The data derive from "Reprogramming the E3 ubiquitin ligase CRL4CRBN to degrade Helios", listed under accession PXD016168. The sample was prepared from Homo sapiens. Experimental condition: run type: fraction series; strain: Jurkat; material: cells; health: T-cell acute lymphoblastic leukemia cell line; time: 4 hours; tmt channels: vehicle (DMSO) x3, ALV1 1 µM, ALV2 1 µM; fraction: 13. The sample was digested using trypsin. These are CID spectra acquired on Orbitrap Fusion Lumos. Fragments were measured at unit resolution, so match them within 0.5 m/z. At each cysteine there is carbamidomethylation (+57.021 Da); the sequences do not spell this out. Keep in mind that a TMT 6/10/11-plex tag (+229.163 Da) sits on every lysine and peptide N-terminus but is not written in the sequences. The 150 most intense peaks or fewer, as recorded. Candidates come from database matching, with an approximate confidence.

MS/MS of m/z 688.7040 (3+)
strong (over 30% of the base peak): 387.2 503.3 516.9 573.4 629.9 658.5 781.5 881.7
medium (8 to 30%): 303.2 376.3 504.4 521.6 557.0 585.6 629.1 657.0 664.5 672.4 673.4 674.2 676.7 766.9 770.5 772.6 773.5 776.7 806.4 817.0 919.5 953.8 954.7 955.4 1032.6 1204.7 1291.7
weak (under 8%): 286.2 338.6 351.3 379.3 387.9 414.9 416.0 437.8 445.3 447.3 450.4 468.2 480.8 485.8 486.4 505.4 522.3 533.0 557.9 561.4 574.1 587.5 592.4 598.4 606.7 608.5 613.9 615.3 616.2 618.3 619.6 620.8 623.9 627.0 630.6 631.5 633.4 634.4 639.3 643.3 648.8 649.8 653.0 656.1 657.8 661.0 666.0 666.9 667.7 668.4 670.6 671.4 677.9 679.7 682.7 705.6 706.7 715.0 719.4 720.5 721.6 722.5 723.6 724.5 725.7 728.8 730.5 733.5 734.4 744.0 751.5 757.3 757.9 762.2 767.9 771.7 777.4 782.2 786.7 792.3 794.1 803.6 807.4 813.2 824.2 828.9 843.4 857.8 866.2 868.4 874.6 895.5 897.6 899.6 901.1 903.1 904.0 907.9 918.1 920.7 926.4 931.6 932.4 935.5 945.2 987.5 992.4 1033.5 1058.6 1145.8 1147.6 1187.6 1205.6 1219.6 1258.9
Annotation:
303.2 → y2 +QR
503.3 → y4 +AE
719.4 → y6 +TD
806.4 → y7 +S
919.5 → y8 +I
1147.6 → y10 +DL
1291.7 → y12 +GS
587.5 → b1 +K
658.5 → b2 +A
387.2 → b3++ +D
1145.8 → b7
573.4 → b7++
1258.9 → b8 +I
629.9 → b8++
781.5 → b11++ +STD
817.0 → b12++ +A
881.7 → b13++ +E
664.5 → b9-H2O++
772.6 → b11-H2O++
516.9 → y9++ or b6++
1032.6 → y9 or b6
807.4 → y7 isotope
920.7 → y8 isotope
Candidate peptides:
#1 KADGSDLISTDAEQR	0.99
Calculated monoisotopic mass: 2063.0901 Da
Mass error: +0.1 ppm
Matched intensity: 45%
Taxon: Homo sapiens
Precursor neutral mass: 2063.090 Da
Order not fixed by the main ion series: G4-S5, D6-L7, T10-D11, Q14-R15